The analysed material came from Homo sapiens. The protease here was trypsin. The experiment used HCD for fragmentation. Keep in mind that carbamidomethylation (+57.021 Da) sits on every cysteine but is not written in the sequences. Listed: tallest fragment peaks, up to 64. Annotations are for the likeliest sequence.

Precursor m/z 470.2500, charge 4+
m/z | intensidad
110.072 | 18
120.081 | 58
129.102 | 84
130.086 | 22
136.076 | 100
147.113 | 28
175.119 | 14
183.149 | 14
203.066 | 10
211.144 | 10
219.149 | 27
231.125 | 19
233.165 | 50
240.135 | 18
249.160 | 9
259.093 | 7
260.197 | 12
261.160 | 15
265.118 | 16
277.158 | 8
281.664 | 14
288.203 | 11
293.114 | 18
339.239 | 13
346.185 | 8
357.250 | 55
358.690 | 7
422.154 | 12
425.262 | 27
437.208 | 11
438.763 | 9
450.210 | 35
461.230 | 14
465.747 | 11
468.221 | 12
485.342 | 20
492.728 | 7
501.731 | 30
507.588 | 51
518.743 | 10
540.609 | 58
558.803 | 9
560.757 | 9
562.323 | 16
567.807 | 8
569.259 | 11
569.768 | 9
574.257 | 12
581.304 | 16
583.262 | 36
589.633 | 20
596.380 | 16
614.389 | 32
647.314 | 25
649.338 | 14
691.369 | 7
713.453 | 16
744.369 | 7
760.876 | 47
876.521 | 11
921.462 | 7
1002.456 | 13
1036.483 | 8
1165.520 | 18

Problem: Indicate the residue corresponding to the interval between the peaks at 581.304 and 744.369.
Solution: The step is 163.065; tyrosine (Y) has residue mass 163.063 and matches it.

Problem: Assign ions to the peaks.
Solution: 147.113 = y1, 260.197 = y2, 357.250 = y3, 485.342 = y4, 614.389 = y5, 713.453 = y6, 876.521 = y7, 438.763 = y7(2+), 567.807 = y9(2+), 649.338 = y10(2+), 203.066 = b2, 468.221 = b4, 581.304 = b5, 744.369 = b6, 437.208 = b7(2+), 1002.456 = b8, 501.731 = b8(2+), 1165.520 = b9, 583.262 = b9(2+), 129.102 = y1-H2O, 130.086 = y1-NH3, 339.239 = y3-H2O, 596.380 = y5-H2O, 558.803 = y9-H2O(2+), 450.210 = b4-H2O, 492.728 = b8-H2O(2+), 574.257 = b9-H2O(2+), 465.747 = precursor-H2O(4+), 183.149 = PL-CO internal, 211.144 = PL internal, 249.160 = LY-CO internal, 259.093 = EE internal, 265.118 = YE-CO internal, 277.158 = LY internal, 293.114 = YE internal, 422.154 = YEE internal, 110.072 = immonium H, 136.076 = immonium Y

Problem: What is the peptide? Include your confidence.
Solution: SDKHLYEEYVEKPLK - 90%

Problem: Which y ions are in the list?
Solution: y1, y2, y3, y4, y5, y6, y7, y9 and y10.